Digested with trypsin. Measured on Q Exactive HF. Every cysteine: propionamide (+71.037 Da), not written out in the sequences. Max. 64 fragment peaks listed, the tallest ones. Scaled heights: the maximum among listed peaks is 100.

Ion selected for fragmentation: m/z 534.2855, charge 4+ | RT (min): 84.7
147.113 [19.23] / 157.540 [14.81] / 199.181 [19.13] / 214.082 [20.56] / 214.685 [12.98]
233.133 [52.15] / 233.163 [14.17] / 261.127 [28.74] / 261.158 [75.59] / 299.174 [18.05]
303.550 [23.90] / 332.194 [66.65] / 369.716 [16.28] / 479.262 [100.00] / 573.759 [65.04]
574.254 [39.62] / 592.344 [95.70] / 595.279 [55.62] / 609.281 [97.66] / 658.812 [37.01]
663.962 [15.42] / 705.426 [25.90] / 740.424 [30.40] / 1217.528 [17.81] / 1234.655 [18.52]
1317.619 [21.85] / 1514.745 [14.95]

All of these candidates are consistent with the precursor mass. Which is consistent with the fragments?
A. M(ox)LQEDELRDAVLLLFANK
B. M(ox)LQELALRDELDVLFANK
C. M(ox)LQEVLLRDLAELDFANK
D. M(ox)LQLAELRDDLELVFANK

A
In terms of matched b and y ions, the counts are 10 for A, 6 for B, 5 for C and 5 for D.

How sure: secure
Assignments:
m/z 147.113: y1
m/z 233.133: a2
m/z 261.127: b2
m/z 261.158: y2
m/z 332.194: y3
m/z 479.262: y4
m/z 573.759: b9^2+
m/z 592.344: y5
m/z 609.281: b10^2+
m/z 658.812: b11^2+
m/z 705.426: y6